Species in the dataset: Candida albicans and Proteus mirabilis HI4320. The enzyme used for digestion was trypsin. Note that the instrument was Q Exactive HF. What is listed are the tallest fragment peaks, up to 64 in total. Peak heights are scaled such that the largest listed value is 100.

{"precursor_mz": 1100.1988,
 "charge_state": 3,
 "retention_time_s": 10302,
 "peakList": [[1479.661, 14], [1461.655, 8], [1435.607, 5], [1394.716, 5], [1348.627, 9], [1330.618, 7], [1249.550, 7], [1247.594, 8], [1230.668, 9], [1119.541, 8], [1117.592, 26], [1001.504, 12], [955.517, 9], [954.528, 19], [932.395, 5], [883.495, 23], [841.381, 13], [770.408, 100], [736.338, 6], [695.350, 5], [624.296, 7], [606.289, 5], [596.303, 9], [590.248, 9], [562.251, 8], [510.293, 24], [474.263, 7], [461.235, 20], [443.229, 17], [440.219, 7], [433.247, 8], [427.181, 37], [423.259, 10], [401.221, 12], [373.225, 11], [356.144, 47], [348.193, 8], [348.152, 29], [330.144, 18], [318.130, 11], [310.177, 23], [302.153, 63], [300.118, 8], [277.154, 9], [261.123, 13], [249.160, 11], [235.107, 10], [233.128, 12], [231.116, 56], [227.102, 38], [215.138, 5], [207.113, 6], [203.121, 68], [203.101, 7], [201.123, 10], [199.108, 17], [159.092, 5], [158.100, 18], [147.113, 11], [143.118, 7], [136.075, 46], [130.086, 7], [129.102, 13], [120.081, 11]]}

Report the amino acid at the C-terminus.
K = lysine.

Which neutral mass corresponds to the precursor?
3297.575 Da, found by subtracting 1.00728 from the m/z and multiplying the difference by 3.

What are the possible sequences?
1. MVAVFDTAFHQTMPEEAYLYALPYSLYK [99%]

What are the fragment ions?
imm(F) (120.08), y_1-H2O (129.10), y_1-NH3 (130.09), imm(Y) (136.08), y_1 (147.11), int(PE-CO) (199.11), int(SL) (201.12), a_2 (203.12), int(AY-CO) (207.11), int(PE) (227.10), b_2 (231.12), int(PY-CO) (233.13), int(AY) (235.11), int(YL-CO) (249.16), int(PY) (261.12), int(YL) (277.15), b_3 (302.15), y_2 (310.18), int(PYS-H2O) (330.14), int(PYS) (348.15), int(AYL) (348.19), int(PEE) (356.14), a_4 (373.23), b_4 (401.22), y_3 (423.26), int(PEEA) (427.18), y_7-H2O 2+ (433.25), int(YLY) (440.22), y_4 (510.29), int(PEEAY) (590.25), b_11 2+ (624.30), y_6 (770.41), y_7 (883.50), y_8 (954.53), y_9 (1117.59), b_10 (1119.54), y_10 (1230.67), b_11 (1247.59), b_12-H2O (1330.62), b_12 (1348.63), b_13-H2O (1461.66), b_13 (1479.66)

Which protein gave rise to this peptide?
Acetate kinase (ackA, B4EZD9, Proteus mirabilis), residues 145 to 172.

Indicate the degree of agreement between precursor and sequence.
With a calculated m/z of 1100.1995, the error comes to -0.6 ppm.

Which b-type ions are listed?
b2, b3, b4, b10, b11, b12 and b13.